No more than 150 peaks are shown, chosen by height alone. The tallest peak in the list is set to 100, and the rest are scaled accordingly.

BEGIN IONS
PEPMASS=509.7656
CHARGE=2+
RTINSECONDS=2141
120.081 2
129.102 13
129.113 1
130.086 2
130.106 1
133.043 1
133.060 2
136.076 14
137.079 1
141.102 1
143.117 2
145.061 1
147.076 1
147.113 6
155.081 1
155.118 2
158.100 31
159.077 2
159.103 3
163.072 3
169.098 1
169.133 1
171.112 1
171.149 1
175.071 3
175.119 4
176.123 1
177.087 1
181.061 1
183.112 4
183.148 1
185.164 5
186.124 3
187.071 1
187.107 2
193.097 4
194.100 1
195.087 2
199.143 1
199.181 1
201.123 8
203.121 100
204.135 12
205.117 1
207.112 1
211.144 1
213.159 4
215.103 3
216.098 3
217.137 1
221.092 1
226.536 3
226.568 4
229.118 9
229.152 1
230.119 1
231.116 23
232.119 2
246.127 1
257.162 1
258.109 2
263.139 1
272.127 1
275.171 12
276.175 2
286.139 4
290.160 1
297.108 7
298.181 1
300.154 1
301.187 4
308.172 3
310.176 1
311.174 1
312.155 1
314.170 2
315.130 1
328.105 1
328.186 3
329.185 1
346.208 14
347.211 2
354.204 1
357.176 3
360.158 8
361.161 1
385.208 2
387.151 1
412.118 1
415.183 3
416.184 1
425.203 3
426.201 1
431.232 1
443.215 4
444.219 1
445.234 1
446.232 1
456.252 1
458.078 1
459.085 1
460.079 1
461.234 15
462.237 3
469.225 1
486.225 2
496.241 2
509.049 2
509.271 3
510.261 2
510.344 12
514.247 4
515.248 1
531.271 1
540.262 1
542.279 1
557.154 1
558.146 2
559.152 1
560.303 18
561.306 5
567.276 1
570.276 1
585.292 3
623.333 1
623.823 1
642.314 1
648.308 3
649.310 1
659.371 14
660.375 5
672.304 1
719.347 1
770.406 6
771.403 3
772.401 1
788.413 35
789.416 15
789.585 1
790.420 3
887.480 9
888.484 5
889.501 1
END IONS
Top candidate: MVEVVDAAGK
ID confidence: 99%
Monoisotopic mass: 1017.5165 Da | Explained intensity: 65% | Backbone bonds with an ion: 9 of 9 | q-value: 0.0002 | Organism: Fervidobacterium changbaicum | Precursor neutral mass: 1017.517 Da | Order taken from the database: none
Peak assignments:
| m/z | ion |
|---|---|
| 203.12 | a2 |
| 788.41 | y8 |
| 231.12 | b2 |
| 560.30 | y6 |
| 789.42 | y8+i |
| 461.23 | y5 |
| 346.21 | y4 |
| 659.37 | y7 |
| 129.10 | y1-H2O |
| 275.17 | y3 |
| 204.14 | y2 |
| 229.12 | int. VE |
| 887.48 | y9 |
| 360.16 | b3 |
| 201.12 | int. VE-CO |
| 770.41 | y8-H2O |
| 147.11 | y1 |
| 561.31 | y6+i |
| 888.48 | y9+i |
| 660.38 | y7+i |
| 443.22 | int. EVVD |
| 286.14 | int. VDA |
| 357.18 | int. VDAA |
| 328.19 | int. VEV |
| 771.40 | y8-H2O+i |
| 186.12 | y2-H2O |
| 215.10 | int. VD |
| 790.42 | y8+2i |
| 462.24 | y5+i |
| 232.12 | b2+i |
| 347.21 | y4+i |
| 130.09 | y1-NH3 |
| 314.17 | int. VVD |
| 276.18 | y3+i |
| 187.11 | y2-NH3 |
| 385.21 | int. VVDA |
| 258.11 | int. DAA |
| 159.08 | int. DA-CO |
| 310.18 | int. VEV-H2O |
| 329.19 | y4-NH3 |
| 444.22 | int. EVVD+i |
| 187.07 | int. DA |
| 130.11 | y1-H2O+i |
| 315.13 | int. DAAG |
| 230.12 | int. VE+i |
| 361.16 | b3+i |
| 199.14 | int. VV |
| 772.40 | y8-H2O+2i |
| 257.16 | y3-H2O |
| 171.15 | int. VV-CO |

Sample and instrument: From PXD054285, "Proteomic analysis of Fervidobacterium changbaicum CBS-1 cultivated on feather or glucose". Derived from Fervidobacterium changbaicum. Sample details: strain: CBS-1; genome: CP026721. The proteins had been digested by trypsin. Run on Orbitrap Exploris 480.